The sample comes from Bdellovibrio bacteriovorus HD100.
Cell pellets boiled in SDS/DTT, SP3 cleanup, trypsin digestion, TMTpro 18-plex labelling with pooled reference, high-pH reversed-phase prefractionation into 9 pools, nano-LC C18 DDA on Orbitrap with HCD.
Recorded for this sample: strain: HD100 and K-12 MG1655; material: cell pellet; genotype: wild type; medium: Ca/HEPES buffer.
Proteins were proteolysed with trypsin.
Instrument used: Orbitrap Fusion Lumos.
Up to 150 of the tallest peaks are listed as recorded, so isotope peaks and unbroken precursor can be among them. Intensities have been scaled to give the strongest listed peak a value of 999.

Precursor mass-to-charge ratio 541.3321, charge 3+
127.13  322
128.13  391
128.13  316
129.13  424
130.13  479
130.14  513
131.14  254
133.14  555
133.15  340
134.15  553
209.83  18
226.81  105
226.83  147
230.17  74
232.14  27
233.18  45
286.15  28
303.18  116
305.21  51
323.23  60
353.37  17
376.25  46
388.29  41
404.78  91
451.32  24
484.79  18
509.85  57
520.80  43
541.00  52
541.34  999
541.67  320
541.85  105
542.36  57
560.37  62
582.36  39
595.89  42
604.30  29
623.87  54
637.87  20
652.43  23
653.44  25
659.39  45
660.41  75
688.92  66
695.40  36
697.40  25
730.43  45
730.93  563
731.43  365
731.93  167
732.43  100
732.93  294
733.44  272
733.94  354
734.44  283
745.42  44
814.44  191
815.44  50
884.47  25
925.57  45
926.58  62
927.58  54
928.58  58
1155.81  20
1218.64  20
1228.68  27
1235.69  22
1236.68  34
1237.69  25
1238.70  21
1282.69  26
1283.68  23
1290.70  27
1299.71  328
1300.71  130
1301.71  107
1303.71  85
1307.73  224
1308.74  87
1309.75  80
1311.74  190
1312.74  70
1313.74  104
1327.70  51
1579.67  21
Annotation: 303.18 = y3 +GAR | 604.30 = y6 +TAE | 814.44 = y8 +PL | 623.87 = y9^2 +K[TMTpro] | 376.25 = b1 +[TMTpro]-A | 404.78 = b2^2 +K[TMTpro] | 509.85 = b4^2 +PL | 560.37 = b5^2 +T | 595.89 = b6^2 +A | 660.41 = b7^2 +E | 688.92 = b8^2 +G | 286.15 = y3-NH3 | 541.34 = parent^3 | 305.21 = whole tag | 127.13 = reporter ion | 128.13 = reporter ion | 128.13 = reporter ion | 129.13 = reporter ion | 130.13 = reporter ion | 130.14 = reporter ion | 131.14 = reporter ion | 133.14 = reporter ion | 133.15 = reporter ion | 134.15 = reporter ion | 541.67 = parent^3 M+1 | 815.44 = y8 M+1
Top hit: [TMTpro]-AK[TMTpro]PLTAEGAR, almost certain, 99%
Calculated mass: 1620.9808 Da; Bonds covered: 7 of 9; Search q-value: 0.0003; Protein: Protein-P-II uridylyltransferase (glnD, Q6MLQ2); Protein positions: 132-141; Organism: Bdellovibrio bacteriovorus; Measured neutral mass: 1620.974 Da